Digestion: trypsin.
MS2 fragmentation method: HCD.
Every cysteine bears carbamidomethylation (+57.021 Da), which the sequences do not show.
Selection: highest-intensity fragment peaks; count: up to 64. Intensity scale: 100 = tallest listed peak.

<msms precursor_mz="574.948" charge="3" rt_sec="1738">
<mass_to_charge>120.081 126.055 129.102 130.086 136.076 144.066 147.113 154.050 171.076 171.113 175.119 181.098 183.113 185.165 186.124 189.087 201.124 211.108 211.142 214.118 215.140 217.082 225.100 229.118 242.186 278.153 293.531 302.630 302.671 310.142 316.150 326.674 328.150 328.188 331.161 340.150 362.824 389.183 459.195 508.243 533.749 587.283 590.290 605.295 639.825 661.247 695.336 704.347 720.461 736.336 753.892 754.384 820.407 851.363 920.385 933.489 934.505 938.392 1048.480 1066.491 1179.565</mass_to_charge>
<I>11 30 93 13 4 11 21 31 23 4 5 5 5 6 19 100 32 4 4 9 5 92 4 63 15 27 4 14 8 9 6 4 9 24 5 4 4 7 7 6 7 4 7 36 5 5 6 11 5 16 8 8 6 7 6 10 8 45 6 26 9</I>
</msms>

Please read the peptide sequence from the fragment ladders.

The precursor at m/z 574.948 with charge 3+ has a neutral mass of 1721.822 Da.

Take water plus a proton (19.018) as the start and read the y series from the C-terminus:
y1 147.113: +128.095 = K
y2 278.153: +131.040 = M
y4 508.243: +230.090 = tentatively E + T, or M + V, order unknown
y5 605.295: +97.052 = P
y6 736.336: +131.041 = M
y7 851.363: +115.027 = D
y8 938.392: +87.029 = S
y9 1066.491: +128.099 = K
y10 1179.565: +113.074 = L/I
Spacing between the final y ion and MH+: 543.26 = residues left unassigned

b series, read from the N-terminus, starting from a proton (1.007):
b2 217.082: +216.075 = tentatively D + T, or E + S, order unknown
b3 316.150: +99.068 = V

Given the precursor mass, the b ion at 316.150 and the y ion at 1179.565 break bonds that are 228.12 apart: tentatively D + L/I, or E + V, order unknown

So far the sequence reads {216.075}V{228.12}LKSDMP{230.090}MK, with masses in place of the unread parts. Read L as L or I.

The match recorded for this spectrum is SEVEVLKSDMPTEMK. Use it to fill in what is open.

216.075 Da is SE, whose residues add up to 216.075.
228.12 Da is EV, whose residues add up to 228.111.
230.090 Da is TE, whose residues add up to 230.090.
The peptide's calculated mass is 1721.822 Da.

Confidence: very strong
What each peak is:
129.10,y1-H2O
130.09,y1-NH3
147.11,y1
189.09,a2
201.12,EV-CO internal
211.11,EV-H2O internal
217.08,b2
229.12,EV internal
242.19,LK internal
278.15,y2
310.14,PTE-H2O internal
316.15,b3
328.15,PTE internal
328.19,VEV internal
331.16,KSD internal
389.18,y3-H2O
508.24,y4
533.75,y9++
587.28,y5-H2O
590.29,y10++
605.30,y5
639.83,y11++
695.34,y12-H2O++
704.35,y12++
736.34,y6
851.36,y7
920.39,y8-H2O
938.39,y8
1048.48,y9-H2O
1066.49,y9
1179.57,y10